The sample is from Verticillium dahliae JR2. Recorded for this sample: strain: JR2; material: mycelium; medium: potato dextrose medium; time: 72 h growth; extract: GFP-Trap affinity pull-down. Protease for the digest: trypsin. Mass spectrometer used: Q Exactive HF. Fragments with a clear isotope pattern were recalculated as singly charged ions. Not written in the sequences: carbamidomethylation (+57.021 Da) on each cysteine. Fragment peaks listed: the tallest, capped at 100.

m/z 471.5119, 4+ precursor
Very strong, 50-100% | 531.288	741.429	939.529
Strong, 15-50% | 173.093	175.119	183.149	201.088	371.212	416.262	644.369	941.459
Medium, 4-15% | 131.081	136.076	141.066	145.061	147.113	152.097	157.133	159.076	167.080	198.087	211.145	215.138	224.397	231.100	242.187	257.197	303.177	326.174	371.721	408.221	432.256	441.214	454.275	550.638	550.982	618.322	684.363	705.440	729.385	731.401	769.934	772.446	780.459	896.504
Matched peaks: 175.119 is y1, 303.177 is y2, 416.262 is y3, 531.288 is y4, 644.369 is y5, 741.429 is y6, 371.212 is y6(2+), 939.529 is y8, 705.440 is y12(2+), 769.934 is y13(2+), 145.061 is b2, 198.087 is b3-H2O, 131.081 is int(SA-CO), 141.066 is int(SA-H2O), 159.076 is int(SA), 173.093 is int(AE-CO), 183.149 is int(PL-CO), 201.088 is int(AE), 211.145 is int(PL), 215.138 is int(TL), 231.100 is int(ET), 242.187 is int(LK), 257.197 is int(KK), 326.174 is int(PLD)
Likeliest peptide: GSAEETLKKPTPLDLQR
Confidence in the match: secure
Other contenders: none close
Mods: none
Formula: C81H139N23O28
Error: +1.3 ppm
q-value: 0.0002
Residues whose order the peaks leave open: G1-S2, A3-E4, T6-K9, P10-T11